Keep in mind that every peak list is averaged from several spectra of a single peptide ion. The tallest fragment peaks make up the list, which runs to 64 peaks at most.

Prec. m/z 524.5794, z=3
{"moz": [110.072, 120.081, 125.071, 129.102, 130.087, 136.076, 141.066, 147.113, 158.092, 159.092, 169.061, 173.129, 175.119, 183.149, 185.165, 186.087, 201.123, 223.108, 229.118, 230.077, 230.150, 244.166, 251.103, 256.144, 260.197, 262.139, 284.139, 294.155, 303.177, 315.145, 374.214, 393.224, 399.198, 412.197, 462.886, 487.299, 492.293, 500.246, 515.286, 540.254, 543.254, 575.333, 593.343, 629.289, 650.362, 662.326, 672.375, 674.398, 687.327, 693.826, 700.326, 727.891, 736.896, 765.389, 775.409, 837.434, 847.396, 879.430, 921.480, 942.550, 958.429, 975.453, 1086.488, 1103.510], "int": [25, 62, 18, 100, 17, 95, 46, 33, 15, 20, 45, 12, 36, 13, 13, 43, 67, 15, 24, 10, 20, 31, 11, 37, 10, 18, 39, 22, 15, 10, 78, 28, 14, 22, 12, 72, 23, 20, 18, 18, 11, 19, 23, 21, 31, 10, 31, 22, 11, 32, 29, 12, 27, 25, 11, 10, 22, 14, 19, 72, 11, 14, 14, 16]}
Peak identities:
y1 +K 147.113
y2 +N[Deamidated] 262.139
y3 +H 399.198
y4 +T 500.246
y5 +E 629.289
y5^2 315.145
y6 +A 700.326
y7 +F 847.396
y8 +Q 975.453
y9 +Q 1103.510
y11^2 +PW 693.826
y11^3 462.886
b2 +AN 186.087
y1-18 129.102
y1-17 130.087
y8-17 958.429
y9-17 1086.488
y9-18^2 543.254
b2-17 169.061
a2 158.092
internal-PWQ 412.197
internal-PWQQ 540.254
internal-PWQQF 687.327
immonium H 110.072
immonium F 120.081
immonium W 159.092
Sequence: ANPWQQFAETHN[Deamidated]K, confident
Molecular formula: C70H98N20O22
Explained intensity: 38%
Protein match: Small ribosomal subunit protein bS1 (rpsA, P0AG67)
Position in protein: 351-363
Order not fixed by the main ion series: A1-N2, P3-W4

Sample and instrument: The sample was sourced from Escherichia coli. Fragmentation technique: HCD.